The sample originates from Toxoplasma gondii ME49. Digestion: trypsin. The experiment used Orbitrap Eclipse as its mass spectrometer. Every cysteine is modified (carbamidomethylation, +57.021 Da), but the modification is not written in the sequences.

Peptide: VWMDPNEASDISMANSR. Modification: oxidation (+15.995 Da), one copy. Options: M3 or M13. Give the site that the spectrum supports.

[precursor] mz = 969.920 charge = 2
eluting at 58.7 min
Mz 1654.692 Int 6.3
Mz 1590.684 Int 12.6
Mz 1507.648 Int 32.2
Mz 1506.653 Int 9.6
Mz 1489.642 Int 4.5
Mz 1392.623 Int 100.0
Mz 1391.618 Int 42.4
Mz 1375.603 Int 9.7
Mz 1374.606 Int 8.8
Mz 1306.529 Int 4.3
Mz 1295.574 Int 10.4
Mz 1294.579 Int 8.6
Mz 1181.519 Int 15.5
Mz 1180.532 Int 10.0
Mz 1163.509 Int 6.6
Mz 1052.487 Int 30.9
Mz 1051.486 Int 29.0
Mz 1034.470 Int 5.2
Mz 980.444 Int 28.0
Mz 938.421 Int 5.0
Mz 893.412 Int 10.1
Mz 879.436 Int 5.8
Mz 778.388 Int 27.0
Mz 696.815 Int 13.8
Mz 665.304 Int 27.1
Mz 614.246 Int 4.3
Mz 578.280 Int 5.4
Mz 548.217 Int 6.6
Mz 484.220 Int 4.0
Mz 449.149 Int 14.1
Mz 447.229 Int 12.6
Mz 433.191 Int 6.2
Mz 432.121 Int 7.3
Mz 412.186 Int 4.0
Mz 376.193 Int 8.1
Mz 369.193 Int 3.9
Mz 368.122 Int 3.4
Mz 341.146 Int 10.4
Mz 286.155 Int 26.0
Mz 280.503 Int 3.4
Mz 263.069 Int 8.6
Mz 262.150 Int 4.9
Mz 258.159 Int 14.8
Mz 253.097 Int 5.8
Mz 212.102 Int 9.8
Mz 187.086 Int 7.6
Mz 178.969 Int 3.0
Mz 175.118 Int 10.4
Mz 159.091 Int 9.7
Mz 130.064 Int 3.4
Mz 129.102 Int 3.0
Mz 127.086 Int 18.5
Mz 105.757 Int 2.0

The evidence from y9 at 980.444, y10 at 1051.486 and y13 at 1391.618 fits M3 and not M13. Result: site M3, VWM(ox)DPNEASDISMANSR.

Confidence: confident
Fragment matches: 175.118 [y1], 262.150 [y2], 376.193 [y3], 447.229 [y4], 578.280 [y5], 665.304 [y6], 778.388 [y7], 893.412 [y8], 980.444 [y9], 1051.486 [y10], 1180.532 [y11], 1294.579 [y12], 1391.618 [y13], 1506.653 [y14], 286.155 [b2], 433.191 [b3], 548.217 [b4], 1034.470 [y10-NH3], 1163.509 [y11-NH3], 1374.606 [y13-NH3], 1489.642 [y14-NH3], 369.193 [b3-CH4SO], 484.220 [b4-CH4SO], 258.159 [a2], 212.102 [internal-PN], 263.069 [internal-M(ox)D], 341.146 [internal-PNE], 412.186 [internal-PNEA], 449.149 [internal-WM(ox)D], 614.246 [internal-PNEASD], 159.091 [imm W], 1052.487 [y10 M+1], 1295.574 [y12 M+1], 1375.603 [y13-NH3 M+1]